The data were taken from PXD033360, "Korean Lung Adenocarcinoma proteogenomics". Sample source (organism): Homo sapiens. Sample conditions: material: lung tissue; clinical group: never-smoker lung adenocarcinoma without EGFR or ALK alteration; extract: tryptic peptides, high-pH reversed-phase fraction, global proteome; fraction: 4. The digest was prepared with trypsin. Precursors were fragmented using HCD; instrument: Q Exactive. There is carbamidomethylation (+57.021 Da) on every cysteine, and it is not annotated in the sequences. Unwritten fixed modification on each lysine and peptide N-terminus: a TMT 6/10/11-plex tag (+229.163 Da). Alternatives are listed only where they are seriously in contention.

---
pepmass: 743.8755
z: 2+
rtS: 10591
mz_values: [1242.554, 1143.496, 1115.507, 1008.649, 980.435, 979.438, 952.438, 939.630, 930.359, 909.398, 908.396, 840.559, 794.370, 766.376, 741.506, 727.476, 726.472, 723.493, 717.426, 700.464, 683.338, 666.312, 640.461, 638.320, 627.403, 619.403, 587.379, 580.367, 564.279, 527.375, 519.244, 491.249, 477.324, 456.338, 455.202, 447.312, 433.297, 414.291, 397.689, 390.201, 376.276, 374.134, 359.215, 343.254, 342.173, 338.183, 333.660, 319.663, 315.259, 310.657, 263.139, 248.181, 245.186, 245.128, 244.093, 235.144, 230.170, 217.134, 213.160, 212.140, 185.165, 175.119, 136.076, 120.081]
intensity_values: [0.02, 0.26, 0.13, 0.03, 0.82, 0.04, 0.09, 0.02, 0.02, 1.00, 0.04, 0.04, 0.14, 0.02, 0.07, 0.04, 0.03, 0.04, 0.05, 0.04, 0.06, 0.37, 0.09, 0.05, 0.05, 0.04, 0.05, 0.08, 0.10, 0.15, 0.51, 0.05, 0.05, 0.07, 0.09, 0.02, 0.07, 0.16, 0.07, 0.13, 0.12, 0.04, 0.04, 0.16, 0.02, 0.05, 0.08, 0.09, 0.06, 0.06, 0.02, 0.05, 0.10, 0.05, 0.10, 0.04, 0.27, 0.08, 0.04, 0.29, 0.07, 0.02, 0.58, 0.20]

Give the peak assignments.
245.186 [y2 +LL], 390.201 [b1 +C], 519.244 [b2 +E], 666.312 [b3 +F], 794.370 [b4 +Q], 909.398 [b5 +D], 980.435 [b6 +A], 1143.496 [b7 +Y], 491.249 [a2], 638.320 [a3], 766.376 [a4], 952.438 [a6], 1115.507 [a7], 185.165 [int. VL-28], 213.160 [int. VL], 235.144 [int. YV-28], 244.093 [int. QD], 263.139 [int. YV], 120.081 [immonium F], 136.076 [immonium Y], 230.170 [whole tag]

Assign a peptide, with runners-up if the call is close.
CEFQDAYVLL
Conf.: 99%
Close rivals: none

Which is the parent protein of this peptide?
60 kDa heat shock protein, mitochondrial (HSPD1, P10809), residues 237 to 246.